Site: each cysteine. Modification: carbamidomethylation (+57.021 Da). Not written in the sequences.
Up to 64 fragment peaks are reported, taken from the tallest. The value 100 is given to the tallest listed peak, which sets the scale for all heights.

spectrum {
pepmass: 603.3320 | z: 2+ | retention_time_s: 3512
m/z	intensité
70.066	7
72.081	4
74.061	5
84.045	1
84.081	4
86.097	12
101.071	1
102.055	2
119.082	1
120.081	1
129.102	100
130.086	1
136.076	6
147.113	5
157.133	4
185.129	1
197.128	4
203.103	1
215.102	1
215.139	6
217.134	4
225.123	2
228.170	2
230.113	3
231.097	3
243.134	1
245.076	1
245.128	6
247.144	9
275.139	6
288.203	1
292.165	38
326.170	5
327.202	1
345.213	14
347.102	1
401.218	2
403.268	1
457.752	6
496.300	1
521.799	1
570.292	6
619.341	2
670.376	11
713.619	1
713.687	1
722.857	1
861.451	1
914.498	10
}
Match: YKPFPLDPTK
ID confidence: confident
Other possibilities: nothing close
PTMs: none; Formula: C59H88N12O15; Backbone bonds with an ion: 5 of 9
Fragment assignments: 129.102 = y1-H2O; 292.165 = b2; 345.213 = y3; 86.097 = imm L/I; 670.376 = y6; 914.498 = y8; 70.066 = imm P; 275.139 = b2-NH3; 457.752 = y8++; 136.076 = imm Y; 570.292 = int PFPLD; 147.113 = y1; 74.061 = imm T; 326.170 = int PLD; 84.081 = imm K-NH3; 861.451 = b7; 120.081 = imm F; 327.202 = y3-H2O; 521.799 = y9++; 130.086 = y1-NH3

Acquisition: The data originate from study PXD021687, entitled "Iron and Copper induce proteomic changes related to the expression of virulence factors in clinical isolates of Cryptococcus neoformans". The sample is from Cryptococcus neoformans VNI. Recorded for this sample: strain: clinical isolate 2807 (VNI); material: cytoplasmic protein extract of yeast cells; medium: minimal medium. Protease for the digest: trypsin. Acquisition was done on Q Exactive HF.